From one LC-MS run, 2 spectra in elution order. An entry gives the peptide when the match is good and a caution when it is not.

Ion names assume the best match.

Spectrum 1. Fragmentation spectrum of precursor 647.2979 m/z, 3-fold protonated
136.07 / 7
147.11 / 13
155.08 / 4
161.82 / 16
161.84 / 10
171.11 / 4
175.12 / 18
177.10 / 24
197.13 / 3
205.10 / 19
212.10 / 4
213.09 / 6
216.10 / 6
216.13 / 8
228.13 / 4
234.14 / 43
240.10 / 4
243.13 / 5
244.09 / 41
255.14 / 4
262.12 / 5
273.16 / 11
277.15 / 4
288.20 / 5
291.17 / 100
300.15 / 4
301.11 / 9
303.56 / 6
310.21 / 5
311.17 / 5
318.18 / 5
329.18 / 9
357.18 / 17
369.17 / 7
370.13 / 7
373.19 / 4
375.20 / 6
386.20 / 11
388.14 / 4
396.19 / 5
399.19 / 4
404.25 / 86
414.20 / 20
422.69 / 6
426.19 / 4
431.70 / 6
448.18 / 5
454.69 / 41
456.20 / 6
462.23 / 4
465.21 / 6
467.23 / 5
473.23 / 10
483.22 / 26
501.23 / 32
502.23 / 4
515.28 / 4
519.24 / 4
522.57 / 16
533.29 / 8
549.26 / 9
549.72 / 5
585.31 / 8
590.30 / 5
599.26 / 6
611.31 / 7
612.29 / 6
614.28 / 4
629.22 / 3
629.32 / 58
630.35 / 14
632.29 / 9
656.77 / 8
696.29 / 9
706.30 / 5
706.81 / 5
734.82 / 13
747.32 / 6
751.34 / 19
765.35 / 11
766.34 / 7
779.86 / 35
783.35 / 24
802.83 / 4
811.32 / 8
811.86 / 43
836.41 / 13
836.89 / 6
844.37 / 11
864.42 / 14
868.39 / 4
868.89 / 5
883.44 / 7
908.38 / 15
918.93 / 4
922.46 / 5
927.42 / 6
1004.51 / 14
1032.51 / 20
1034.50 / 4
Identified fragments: {"y16++": 811.86, "y8++": 454.69, "y16-CH4SO++": 779.86, "y15++": 783.35, "a2": 177.10, "b11": 1032.51, "b2": 205.10, "y15-CH4SO++": 751.34, "y1": 175.12, "y8": 908.38, "b9": 864.42, "a11": 1004.51, "y14++": 734.82, "y8-CH4SO": 844.37, "b8": 765.35, "y5": 549.26, "y6": 696.29, "y6-CH4SO": 632.29, "y12++": 656.77, "y7": 811.32, "b4": 375.20, "y7-CH4SO": 747.32, "y8-CH4SO++": 422.69, "y17++ isotope": 868.89, "int(GPGV)": 311.17, "b3": 318.18, "y13++": 706.30, "y17++": 868.39, "y4": 462.23, "int(GPG)": 212.10}
Leading candidate: GFIGPGVDVPAPDM(ox)STGER and a sodium ion in place of a proton (+21.982 Da), position not fixed by the fragments (90%)

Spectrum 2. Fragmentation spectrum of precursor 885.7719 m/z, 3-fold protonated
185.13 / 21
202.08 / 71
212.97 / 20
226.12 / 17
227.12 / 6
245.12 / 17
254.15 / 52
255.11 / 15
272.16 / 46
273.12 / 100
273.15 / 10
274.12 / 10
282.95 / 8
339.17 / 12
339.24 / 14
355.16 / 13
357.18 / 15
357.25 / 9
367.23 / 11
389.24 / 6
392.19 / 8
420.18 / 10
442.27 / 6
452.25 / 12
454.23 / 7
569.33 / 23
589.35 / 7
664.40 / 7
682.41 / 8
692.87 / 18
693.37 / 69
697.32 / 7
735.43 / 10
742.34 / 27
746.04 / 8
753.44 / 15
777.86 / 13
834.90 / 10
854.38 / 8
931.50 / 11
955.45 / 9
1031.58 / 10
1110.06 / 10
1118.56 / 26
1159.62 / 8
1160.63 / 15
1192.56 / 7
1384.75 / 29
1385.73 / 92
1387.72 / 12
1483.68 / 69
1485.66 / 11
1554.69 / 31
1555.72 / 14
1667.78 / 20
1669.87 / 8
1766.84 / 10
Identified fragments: {"b3": 273.12, "b2": 202.08, "y14": 1483.68, "int(GTI-H2O)": 254.15, "int(GTI)": 272.16, "y15": 1554.69, "y14++": 742.34, "y22++": 1118.56, "int(PTGTIV)": 569.33, "y16": 1667.78, "a3": 245.12, "b3-H2O": 255.11, "int(PTGT)": 357.18, "y15++": 777.86, "int(ISN(-nh3)G)": 355.16, "y17": 1766.84, "y22-NH3++": 1110.06, "b4": 420.18, "y9": 955.45, "a4": 392.19}
Leading candidate: NSAFPTGTIVLAPSGWTTHSISN(-nh3)GEK (35%)

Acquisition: Sampled organism(s): Bos taurus. The sample: strain: German Holstein; material: kidney cortex and medulla; medium: total mixed ration, 15% crude protein. For digestion, trypsin was used. Spectra were acquired on Q Exactive HF.